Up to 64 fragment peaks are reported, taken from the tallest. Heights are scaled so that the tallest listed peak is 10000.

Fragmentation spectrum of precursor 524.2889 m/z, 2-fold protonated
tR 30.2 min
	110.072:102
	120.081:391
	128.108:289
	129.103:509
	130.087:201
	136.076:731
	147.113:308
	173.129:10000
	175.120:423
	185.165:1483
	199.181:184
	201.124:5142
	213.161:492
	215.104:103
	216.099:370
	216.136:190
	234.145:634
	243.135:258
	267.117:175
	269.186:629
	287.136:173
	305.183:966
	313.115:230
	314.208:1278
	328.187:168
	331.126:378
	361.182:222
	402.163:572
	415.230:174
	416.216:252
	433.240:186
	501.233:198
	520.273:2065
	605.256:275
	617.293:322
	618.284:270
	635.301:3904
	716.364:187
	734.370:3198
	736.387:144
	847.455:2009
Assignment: SLLVDSQASK - very high
Modified residues: none; Chemical formula: C44H78N12O17; Theoretical neutral mass: 1046.5608 Da; Bonds covered: 8 of 9; Protein match: Tumor necrosis factor receptor superfamily member 8 (TNFRSF8, P28908); Stretches of unproven order: S1-L2
Annotation: {"147.11": "y1", "234.15": "y2", "305.18": "y3", "433.24": "y4", "520.27": "y5", "635.30": "y6", "734.37": "y7", "847.46": "y8", "201.12": "b2", "314.21": "b3", "129.10": "y1-H2O", "130.09": "y1-NH3", "216.14": "y2-H2O", "415.23": "y4-H2O", "416.22": "y4-NH3", "617.29": "y6-H2O", "716.36": "y7-H2O", "173.13": "a2", "185.17": "LV-CO internal", "213.16": "LV internal", "215.10": "VD internal", "216.10": "SQ internal", "287.14": "SQA internal", "313.12": "DSQ-H2O internal", "328.19": "LVD internal", "331.13": "DSQ internal", "402.16": "DSQA internal"}

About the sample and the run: Taxonomy: Homo sapiens. Ion dissociation was performed by HCD.